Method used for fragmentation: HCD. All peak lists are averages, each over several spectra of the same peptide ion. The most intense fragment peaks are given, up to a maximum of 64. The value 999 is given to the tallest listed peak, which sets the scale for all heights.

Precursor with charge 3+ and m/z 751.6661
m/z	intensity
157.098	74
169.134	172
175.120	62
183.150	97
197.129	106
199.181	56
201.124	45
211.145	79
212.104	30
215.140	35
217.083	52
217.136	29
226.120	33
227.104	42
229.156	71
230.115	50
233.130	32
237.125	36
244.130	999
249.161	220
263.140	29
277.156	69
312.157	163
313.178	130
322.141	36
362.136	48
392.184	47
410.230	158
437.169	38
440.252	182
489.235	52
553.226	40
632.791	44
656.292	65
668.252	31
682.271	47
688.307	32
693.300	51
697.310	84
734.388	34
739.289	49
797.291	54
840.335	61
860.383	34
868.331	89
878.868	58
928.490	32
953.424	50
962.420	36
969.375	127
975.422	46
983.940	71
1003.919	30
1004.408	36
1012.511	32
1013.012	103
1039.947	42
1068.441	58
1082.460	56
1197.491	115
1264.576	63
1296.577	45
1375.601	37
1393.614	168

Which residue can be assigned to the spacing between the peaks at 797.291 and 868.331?
The gap comes to 71.040. The residue that fits is alanine (A), residue mass 71.037.

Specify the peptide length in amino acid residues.
17 residues long.

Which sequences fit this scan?
* LYDTYGFPVDLTADVC[+305.0682]R (confidence 99%)

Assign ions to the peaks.
- 249.161: a(2)
- 1393.614: y(10)
- 312.157: internal PVD
- 969.375: y(6)
- 1197.491: y(8)
- 868.331: y(5)
- 697.310: y(10)²⁺
- 277.156: b(2)
- 656.292: b(5)
- 175.120: y(1)
- 1082.460: y(7)
- 797.291: y(4)
- 392.184: b(3)
- 682.271: y(3)
- 1296.577: y(9)
- 437.169: internal DTYG
- 1375.601: y(10)-H2O
- 322.141: internal TYG
- 860.383: b(7)
- 688.307: y(10)-H2O²⁺